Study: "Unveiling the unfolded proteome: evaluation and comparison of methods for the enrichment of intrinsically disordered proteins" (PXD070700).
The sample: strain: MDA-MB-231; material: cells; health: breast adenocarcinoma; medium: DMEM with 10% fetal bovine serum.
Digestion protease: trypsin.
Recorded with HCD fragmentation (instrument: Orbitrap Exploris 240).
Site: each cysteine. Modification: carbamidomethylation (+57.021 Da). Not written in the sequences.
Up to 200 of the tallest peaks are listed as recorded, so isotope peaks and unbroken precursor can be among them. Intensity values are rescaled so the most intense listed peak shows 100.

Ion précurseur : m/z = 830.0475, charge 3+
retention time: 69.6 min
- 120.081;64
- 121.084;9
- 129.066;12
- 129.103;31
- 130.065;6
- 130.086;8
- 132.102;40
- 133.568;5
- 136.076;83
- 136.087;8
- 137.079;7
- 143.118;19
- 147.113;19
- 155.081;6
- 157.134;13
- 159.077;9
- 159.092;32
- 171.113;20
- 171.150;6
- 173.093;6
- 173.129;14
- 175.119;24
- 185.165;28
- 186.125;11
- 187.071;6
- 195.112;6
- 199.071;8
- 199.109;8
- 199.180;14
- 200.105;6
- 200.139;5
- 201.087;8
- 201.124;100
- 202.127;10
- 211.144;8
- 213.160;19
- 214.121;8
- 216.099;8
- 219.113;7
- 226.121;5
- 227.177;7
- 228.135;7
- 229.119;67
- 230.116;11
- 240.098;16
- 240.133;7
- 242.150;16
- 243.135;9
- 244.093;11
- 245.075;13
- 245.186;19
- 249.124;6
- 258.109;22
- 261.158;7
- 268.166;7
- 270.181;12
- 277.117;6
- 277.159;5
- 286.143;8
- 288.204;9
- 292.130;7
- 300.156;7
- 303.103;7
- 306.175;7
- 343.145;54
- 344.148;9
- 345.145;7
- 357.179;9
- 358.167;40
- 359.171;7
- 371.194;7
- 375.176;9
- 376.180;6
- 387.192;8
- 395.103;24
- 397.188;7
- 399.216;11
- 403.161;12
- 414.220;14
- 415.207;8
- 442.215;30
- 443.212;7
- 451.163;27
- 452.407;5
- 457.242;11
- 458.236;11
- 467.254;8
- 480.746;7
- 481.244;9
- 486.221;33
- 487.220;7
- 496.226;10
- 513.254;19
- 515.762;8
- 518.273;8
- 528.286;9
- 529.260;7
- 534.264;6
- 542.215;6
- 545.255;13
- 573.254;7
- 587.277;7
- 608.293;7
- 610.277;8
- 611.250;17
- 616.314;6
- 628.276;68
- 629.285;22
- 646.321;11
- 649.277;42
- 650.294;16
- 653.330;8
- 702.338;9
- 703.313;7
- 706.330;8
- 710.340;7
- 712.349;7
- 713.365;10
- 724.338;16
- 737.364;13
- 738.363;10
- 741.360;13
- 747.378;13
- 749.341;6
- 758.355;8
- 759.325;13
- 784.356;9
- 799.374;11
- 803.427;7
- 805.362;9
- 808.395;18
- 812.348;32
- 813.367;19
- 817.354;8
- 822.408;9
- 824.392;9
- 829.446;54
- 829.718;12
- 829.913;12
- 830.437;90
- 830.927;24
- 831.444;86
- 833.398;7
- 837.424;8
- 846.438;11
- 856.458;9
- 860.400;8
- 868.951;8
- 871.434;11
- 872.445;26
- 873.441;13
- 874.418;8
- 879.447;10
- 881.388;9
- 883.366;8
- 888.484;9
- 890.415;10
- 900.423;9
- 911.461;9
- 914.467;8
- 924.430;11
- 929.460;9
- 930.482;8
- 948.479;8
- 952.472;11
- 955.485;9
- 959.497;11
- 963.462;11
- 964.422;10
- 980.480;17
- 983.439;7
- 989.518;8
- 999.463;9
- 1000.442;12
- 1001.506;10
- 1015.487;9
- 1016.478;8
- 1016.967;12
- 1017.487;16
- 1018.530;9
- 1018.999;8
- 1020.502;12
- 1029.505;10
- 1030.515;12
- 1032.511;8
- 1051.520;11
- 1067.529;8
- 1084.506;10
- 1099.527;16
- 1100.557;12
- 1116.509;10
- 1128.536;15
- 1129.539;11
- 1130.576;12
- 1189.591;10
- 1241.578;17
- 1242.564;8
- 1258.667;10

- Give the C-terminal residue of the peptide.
  Leucine or isoleucine, symbol L/I.

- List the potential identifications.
  DIEQYYSTQIDEMPMNVADLI 0.99

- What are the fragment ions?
  y1 +I (132.102); y2 +L (245.186); y8 (872.445); b2 +DI (229.119); b3 +E (358.167); b4 +Q (486.221); b5 +Y (649.277); b6 +Y (812.348); b8 +ST (1000.442); b10 +QI (1241.578); y2-H2O (227.177); a2 (201.124); a6 (784.356); internal ADL (300.156); internal PMN (343.145); internal QID (357.179); internal IEQ (371.194); internal PMNV (442.215); internal PMNVAD (628.276); immonium Y (136.076); immonium Y 13C (137.079); a2 13C (202.127); internal PMN 13C (344.148); b3 13C (359.171); b4 13C (487.220); internal PMNVAD 13C (629.285); y8 13C (873.441)

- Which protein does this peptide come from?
  Eukaryotic initiation factor 4A-III (EIF4A3, P38919), residues 391 to 411.

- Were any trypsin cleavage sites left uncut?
  No, none.

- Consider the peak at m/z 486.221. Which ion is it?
  The peak at m/z 486.221 belongs to b4, i.e. the first 4 residues (DIEQ), charge 1+.

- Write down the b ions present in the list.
  b2, b3, b4, b5, b6, b8 and b10.